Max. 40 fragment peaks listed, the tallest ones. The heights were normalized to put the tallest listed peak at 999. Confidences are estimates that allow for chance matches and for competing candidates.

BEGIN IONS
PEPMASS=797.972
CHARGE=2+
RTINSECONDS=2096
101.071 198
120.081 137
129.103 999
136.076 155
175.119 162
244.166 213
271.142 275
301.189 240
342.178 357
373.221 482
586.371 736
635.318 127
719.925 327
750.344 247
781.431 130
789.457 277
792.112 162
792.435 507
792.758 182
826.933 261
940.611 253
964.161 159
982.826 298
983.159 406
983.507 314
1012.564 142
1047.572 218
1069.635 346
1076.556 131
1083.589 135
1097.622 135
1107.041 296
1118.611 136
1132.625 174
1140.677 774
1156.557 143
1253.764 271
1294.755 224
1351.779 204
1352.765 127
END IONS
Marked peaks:
mz,ion
244.17,y2 +PK
301.19,y3 +G
1069.64,y10
1140.68,y11 +A
1253.76,y12 +L
719.93,y14^2 +NA
271.14,b3 +GVN
342.18,b4 +A
1294.76,b13
1351.78,b14 +G
129.10,a2
789.46,precursor-NH3^2
Best match: GVNALAEAVRVTLGPK
Estimated confidence: 99%
Elemental formula: C70H123N21O21
Matched intensity: 41%
Backbone bonds with an ion: 7 of 15
Protein: Chaperonin GroEL (groEL, A0A1M6E6S5)
Residues: 19-34
Precursor neutral mass: 1593.929 Da

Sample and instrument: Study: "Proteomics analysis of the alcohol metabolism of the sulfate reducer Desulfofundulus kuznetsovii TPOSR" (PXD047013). This sample is of Desulfofundulus sp. TPOSR origin. Conditions of this sample: strain: TPOSR (DSM 110707); genome: GCF_011393055.1; material: cells; treatment: lactate (20 mM) as electron donor; time: mid-exponential phase. For digestion, trypsin was used. For these measurements the instrument was Orbitrap Exploris 480 and fragmentation was done by HCD.